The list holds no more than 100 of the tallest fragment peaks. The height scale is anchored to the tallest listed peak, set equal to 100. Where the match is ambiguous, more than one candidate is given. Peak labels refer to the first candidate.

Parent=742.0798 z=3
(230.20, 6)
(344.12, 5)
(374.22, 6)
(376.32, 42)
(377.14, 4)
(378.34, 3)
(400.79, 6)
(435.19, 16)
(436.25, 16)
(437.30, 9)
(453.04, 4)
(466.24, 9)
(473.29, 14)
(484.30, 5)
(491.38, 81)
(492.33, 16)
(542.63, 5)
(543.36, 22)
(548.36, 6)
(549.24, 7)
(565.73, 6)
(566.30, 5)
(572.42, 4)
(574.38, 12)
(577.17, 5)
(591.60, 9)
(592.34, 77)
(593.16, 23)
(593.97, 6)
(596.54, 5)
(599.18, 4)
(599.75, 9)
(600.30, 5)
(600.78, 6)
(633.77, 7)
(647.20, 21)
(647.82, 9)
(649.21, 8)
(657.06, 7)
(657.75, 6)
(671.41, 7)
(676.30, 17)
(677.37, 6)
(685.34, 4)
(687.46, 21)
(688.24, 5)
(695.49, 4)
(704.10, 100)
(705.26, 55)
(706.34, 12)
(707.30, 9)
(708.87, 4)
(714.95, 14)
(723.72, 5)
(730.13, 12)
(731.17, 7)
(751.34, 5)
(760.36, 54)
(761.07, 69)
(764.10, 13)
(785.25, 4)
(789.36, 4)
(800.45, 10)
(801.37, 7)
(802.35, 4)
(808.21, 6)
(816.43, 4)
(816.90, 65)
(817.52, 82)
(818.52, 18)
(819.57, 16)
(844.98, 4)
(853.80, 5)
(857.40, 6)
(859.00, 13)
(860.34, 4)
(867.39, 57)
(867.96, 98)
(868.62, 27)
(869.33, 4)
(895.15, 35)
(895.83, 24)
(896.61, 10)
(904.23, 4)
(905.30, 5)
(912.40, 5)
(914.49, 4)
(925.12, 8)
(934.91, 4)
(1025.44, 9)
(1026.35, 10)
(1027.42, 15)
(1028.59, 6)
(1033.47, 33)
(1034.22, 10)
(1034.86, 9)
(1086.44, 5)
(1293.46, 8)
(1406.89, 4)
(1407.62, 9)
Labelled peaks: 376.32 -> y1+; 491.38 -> y2+; 592.34 -> y3+; 818.52 -> y5+; 466.24 -> y6++; 596.54 -> y8++; 676.30 -> b4+; 789.36 -> b5+; 1033.47 -> b7+; 565.73 -> b8++; 647.20 -> b9++; 704.10 -> b10++; 760.36 -> b11++; 816.90 -> b12++; 867.96 -> b13++; 925.12 -> b14++; 473.29 -> y2-H2O+; 574.38 -> y3-H2O+; 687.46 -> y4-H2O+; 800.45 -> y5-H2O+; 751.34 -> b11-H2O++; 549.24 -> a3+; 492.33 -> y2+ M+1; 593.16 -> y3+ M+1; 677.37 -> b4+ M+1; 801.37 -> y5-H2O+ M+1
Ranked matches:
* (tmt)-M(ox)EAVLDEPYILLTDK(tmt) (0.99)
Modifications: a TMT 6/10/11-plex tag on the N-terminus, oxidation on M1 and a TMT 6/10/11-plex tag on K15 | Formula: C95[13C]8H168N18[15N]2O31S | Calculated monoisotopic mass: 2223.2114 Da | Precursor error: +2.8 ppm | Share of listed intensity explained: 48% | Bonds covered: 10 of 14 | Neutral mass: 2223.218 Da | Order not fixed by the main ion series: M1-V4, D6-E7

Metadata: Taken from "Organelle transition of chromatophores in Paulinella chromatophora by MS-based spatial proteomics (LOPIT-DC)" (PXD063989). The sample under study is from Paulinella chromatophora. Sample details: material: cells; channels: 10 differential centrifugation fractions plus whole cell lysate. Digestion was done with trypsin. Instrument: Orbitrap Fusion Lumos, CID. Fragment tolerance: 0.5 m/z.